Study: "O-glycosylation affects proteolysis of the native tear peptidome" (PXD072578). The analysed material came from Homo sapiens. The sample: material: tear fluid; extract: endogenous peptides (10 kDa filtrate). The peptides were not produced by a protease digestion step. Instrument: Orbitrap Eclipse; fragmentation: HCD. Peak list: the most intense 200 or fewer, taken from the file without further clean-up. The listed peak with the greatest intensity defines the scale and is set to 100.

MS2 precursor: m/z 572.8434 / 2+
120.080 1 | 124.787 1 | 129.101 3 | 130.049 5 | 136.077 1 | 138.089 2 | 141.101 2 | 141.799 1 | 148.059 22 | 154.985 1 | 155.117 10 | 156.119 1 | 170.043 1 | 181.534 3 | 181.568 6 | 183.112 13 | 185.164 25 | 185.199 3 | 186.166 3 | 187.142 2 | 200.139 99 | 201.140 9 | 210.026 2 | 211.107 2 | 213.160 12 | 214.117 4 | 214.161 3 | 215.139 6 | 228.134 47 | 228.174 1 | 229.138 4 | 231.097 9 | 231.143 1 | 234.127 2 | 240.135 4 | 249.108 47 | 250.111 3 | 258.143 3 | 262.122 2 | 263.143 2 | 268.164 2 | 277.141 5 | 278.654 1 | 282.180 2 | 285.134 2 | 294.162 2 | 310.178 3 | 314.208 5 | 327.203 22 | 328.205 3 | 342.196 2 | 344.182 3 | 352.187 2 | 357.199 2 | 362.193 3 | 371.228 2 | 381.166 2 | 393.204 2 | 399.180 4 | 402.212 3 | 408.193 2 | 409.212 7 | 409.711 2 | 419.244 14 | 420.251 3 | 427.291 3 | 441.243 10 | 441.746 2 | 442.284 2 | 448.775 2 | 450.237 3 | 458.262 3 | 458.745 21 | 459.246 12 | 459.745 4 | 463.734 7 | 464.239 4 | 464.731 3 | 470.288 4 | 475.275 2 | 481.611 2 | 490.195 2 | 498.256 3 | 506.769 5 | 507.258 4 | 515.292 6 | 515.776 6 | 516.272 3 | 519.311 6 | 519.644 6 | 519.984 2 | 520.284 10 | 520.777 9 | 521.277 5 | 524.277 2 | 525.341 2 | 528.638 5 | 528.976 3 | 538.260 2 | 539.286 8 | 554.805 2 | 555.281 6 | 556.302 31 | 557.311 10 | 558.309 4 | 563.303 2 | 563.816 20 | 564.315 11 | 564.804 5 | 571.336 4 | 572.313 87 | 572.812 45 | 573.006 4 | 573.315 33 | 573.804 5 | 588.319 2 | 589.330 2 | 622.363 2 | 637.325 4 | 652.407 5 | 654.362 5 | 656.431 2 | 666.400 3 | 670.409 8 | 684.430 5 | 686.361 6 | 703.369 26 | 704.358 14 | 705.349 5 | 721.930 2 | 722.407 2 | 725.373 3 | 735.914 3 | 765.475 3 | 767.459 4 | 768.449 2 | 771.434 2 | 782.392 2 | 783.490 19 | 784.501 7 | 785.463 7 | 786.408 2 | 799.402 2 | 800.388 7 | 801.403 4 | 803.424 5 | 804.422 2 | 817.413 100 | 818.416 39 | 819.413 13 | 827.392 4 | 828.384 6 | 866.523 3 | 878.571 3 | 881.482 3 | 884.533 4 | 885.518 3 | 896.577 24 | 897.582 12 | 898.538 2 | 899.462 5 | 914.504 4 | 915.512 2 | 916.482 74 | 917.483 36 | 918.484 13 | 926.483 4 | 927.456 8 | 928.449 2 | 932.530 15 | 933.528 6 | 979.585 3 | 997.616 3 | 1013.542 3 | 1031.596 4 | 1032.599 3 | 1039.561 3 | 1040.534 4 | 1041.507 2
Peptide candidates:
1) IVEKSILLTE (firm)
Modifications: none | Mass error: -2.5 ppm | Explained intensity: 20% | Species: Homo sapiens
Peaks accounted for: 249.108: y2+; 185.164: a2+; 896.577: b8+; 148.059: y1+; 327.203: b6-NH3++; 783.490: b7+; 932.530: y8+; 213.160: b2+; 897.582: b8+ isotope; 231.097: y2-H2O+; 670.409: b6+; 785.463: y7-H2O+; 933.528: y8+ isotope; 652.407: b6-H2O+; 130.049: y1-H2O+; 314.208: a3+; 1031.596: y9+; 914.504: y8-H2O+; 470.288: b4+; 997.616: b9+; 878.571: b8-H2O+; 765.475: b7-H2O+; 362.193: y3+; 458.262: y8-NH3++; 250.111: y2+ isotope; 344.182: y3-H2O+; 427.291: internal SILL; 214.161: b2+ isotope; 1032.599: y9+ isotope; 186.166: a2+ isotope; 342.196: b3+; 915.512: y8-H2O+ isotope; 475.275: y4+
Likely interfering peptide: NLVNFHRMI, charge 2, m/z 572.31; its peaks: 228.134: b2+; 263.143: y2+; 419.244: y3+; 441.243: b4+; 556.302: y4+; 703.369: y5+; 725.373: b6+; 817.413: y6+; 916.482: y7+